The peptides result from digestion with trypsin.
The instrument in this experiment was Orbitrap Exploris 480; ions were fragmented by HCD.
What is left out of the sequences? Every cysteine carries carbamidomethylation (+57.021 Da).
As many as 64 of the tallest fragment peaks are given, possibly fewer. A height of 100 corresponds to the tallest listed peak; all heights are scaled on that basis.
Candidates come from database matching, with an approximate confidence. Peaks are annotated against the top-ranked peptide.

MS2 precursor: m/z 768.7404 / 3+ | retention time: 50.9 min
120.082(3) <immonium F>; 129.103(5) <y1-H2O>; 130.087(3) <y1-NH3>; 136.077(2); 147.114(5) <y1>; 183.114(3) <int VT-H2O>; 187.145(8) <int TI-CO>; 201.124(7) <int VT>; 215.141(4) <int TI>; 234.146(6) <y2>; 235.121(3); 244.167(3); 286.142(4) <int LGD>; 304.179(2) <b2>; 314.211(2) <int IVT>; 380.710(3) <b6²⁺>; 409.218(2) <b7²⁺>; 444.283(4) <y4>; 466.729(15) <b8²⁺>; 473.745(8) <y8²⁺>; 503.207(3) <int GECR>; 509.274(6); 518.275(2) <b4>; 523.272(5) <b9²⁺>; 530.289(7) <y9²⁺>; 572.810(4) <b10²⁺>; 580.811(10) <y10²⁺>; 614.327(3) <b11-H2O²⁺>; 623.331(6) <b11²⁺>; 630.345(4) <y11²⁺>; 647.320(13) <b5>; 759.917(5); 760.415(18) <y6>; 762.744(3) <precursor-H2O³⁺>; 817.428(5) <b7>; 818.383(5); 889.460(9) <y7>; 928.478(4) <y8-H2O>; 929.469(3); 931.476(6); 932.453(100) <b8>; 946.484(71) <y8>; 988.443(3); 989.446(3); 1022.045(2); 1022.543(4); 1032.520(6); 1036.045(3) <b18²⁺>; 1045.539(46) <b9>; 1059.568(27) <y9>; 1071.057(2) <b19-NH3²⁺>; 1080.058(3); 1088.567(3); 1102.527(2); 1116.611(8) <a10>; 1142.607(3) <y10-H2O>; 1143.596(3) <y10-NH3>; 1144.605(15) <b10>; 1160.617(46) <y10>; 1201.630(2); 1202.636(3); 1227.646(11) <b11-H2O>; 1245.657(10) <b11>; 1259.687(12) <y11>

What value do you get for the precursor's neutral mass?
By the relation M = (m/z − 1.00728) × 3, M is 2303.199 Da.

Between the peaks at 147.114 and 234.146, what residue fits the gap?
Gap: 87.032 | Match: serine (S) | Residue mass: 87.032

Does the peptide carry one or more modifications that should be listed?
No, there is none to report.

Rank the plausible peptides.
FRDVELGDIVTIGECRPLSK
P(correct): 99%

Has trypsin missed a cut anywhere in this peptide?
1 missed, following R2.

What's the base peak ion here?
Peak m/z 932.453 -> b8: the first 8 residues (FRDVELGD), charge 1+.

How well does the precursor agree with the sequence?
Using the theoretical m/z of 768.7387, one obtains an error of +2.2 ppm.

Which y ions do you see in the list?
y1, y2, y4, y6, y7, y8, y9, y10 and y11.